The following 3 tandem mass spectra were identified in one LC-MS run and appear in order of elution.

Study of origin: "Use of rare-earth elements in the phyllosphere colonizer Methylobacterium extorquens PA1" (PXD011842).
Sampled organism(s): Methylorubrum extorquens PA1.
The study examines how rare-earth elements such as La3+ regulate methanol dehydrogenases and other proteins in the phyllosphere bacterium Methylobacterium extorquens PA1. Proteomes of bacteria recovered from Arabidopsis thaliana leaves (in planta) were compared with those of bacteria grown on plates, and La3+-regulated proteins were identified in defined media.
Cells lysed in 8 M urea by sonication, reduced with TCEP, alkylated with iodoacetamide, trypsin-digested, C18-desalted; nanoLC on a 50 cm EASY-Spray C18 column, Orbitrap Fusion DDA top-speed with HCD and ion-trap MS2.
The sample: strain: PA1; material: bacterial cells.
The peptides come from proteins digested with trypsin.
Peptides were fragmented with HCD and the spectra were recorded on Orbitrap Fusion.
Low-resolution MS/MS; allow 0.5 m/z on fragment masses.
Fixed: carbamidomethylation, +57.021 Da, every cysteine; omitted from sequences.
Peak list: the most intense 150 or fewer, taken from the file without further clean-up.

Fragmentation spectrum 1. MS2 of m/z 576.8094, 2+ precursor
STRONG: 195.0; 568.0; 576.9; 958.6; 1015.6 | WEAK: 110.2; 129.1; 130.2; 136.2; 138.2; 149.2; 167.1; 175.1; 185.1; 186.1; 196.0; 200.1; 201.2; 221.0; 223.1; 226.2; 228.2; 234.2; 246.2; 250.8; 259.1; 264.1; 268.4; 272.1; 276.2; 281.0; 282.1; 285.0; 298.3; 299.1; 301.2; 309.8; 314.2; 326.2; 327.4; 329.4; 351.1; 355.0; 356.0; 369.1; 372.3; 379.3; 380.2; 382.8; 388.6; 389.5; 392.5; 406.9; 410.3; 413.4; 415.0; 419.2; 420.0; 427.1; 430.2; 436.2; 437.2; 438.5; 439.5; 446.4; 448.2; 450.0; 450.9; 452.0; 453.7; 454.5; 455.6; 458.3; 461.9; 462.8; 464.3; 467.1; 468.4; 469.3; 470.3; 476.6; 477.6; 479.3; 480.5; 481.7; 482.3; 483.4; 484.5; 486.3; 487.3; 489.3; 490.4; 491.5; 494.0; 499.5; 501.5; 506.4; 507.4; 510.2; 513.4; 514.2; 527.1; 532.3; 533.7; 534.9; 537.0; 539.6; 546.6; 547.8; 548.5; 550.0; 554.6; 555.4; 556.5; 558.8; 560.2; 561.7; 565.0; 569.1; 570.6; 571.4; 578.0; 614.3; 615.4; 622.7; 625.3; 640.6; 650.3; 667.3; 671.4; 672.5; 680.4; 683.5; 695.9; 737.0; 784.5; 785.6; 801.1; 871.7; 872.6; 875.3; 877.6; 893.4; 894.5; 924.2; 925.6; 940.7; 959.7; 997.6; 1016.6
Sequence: HGSSIGQPLTR
Match confidence: 0.99
Modified residues: none
Calculated monoisotopic mass: 1151.6047 Da
Cleavages seen: 9 of 10
Peaks accounted for: 167.1 [a2] | 175.1 [y1] | 195.0 [b2] | 264.1 [b3-H2O] | 276.2 [y2] | 282.1 [b3] | 369.1 [b4] | 469.3 [y4-NH3] | 482.3 [b5] | 483.4 [b5+i] | 486.3 [y4] | 487.3 [y4+i] | 568.0 [prec-H2O^2] | 614.3 [y5] | 615.4 [y5+i] | 650.3 [b7-NH3] | 667.3 [b7] | 671.4 [y6] | 672.5 [y6+i] | 784.5 [y7] | 785.6 [y7+i] | 871.7 [y8] | 872.6 [y8+i] | 958.6 [y9] | 959.7 [y9+i] | 1015.6 [y10] | 1016.6 [y10+i]

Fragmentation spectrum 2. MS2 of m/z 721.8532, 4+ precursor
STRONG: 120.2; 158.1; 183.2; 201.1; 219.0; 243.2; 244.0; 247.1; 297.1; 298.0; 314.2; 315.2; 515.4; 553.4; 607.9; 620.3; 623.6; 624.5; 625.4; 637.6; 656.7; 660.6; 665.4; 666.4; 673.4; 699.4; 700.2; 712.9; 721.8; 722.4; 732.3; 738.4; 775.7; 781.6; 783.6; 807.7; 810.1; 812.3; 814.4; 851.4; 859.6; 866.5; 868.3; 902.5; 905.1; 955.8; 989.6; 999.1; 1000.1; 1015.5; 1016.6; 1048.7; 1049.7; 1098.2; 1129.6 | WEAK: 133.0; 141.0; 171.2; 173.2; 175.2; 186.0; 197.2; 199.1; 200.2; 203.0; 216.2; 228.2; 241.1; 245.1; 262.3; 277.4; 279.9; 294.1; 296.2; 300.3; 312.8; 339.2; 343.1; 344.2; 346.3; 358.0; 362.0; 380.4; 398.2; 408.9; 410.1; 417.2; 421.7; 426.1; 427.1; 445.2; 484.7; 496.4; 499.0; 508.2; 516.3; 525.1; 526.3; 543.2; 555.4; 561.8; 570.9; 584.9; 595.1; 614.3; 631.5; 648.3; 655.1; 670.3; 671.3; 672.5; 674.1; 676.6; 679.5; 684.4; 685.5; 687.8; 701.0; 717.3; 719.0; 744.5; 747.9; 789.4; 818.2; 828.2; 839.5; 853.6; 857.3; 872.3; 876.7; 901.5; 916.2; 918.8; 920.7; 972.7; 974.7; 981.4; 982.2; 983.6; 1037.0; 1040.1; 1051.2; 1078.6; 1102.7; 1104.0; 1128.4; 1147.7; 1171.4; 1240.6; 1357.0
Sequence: EADQVFVVSTGEGARNEGAEDVAGHLAR
Match confidence: 0.99
Modified residues: none
Calculated monoisotopic mass: 2883.3747 Da
Cleavages seen: 15 of 27
Peaks accounted for: 120.2 [immonium F] | 158.1 [y1-NH3] | 173.2 [a2] | 175.2 [y1] | 183.2 [b2-H2O] | 201.1 [b2] | 228.2 [y2-H2O] | 298.0 [b3-H2O] | 426.1 [b4-H2O] | 427.1 [b4-NH3] | 496.4 [y4] | 543.2 [b5] | 553.4 [y5] | 584.9 [y17^3] | 624.5 [y6] | 637.6 [y19^3] | 666.4 [y20^3] | 747.9 [y14^2] | 781.6 [y23^3] | 783.6 [y15^2] | 789.4 [b7] | 812.3 [y16^2] | 876.7 [y17^2] | 905.1 [y18^2] | 955.8 [y19^2] | 999.1 [y20^2] | 1048.7 [y21^2] | 1098.2 [y22^2]

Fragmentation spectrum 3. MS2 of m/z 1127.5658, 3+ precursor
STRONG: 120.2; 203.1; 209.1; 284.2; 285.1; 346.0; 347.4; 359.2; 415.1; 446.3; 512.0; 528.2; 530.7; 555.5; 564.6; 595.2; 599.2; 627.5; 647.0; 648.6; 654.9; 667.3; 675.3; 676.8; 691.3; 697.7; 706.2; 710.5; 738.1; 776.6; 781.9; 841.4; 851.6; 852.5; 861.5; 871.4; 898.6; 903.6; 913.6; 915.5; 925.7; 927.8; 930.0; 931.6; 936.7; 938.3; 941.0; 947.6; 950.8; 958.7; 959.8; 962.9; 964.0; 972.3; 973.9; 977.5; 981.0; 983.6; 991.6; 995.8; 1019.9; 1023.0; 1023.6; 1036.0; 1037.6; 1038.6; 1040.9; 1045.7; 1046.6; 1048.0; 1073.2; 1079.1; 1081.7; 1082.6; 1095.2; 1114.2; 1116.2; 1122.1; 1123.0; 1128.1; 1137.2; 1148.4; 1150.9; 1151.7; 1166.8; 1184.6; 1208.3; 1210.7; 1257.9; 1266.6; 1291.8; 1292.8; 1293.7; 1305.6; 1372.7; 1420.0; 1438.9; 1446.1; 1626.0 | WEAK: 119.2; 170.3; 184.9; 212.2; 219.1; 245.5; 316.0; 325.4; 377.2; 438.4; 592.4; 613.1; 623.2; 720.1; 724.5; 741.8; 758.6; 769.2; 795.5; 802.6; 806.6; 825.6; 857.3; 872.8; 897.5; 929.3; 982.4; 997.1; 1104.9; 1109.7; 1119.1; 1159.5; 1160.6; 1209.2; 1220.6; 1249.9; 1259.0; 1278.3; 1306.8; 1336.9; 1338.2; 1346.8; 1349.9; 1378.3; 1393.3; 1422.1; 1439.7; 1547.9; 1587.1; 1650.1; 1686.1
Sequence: FNNDFAGSILAHGHGEQFFPITEPLIGGPAAR
Match confidence: 0.90
Modified residues: none
Calculated monoisotopic mass: 3379.6738 Da
Cleavages seen: 12 of 31
Organism: Methylorubrum extorquens
Peaks accounted for: 120.2 [immonium F] | 359.2 [b3-NH3] | 528.2 [y6] | 741.8 [b14^2] | 851.6 [y9] | 852.5 [y9+i] | 857.3 [y16^2] | 898.6 [b17^2] | 950.8 [y18^2] | 972.3 [b18^2] | 1045.7 [b19^2] | 1081.7 [y11] | 1082.6 [y11+i] | 1116.2 [y21^2] | 1150.9 [b21^2] | 1208.3 [y23^2] | 1291.8 [y13] | 1292.8 [y13+i] | 1336.9 [y26^2] | 1438.9 [y14] | 1439.7 [y14+i] | 1446.1 [y28^2]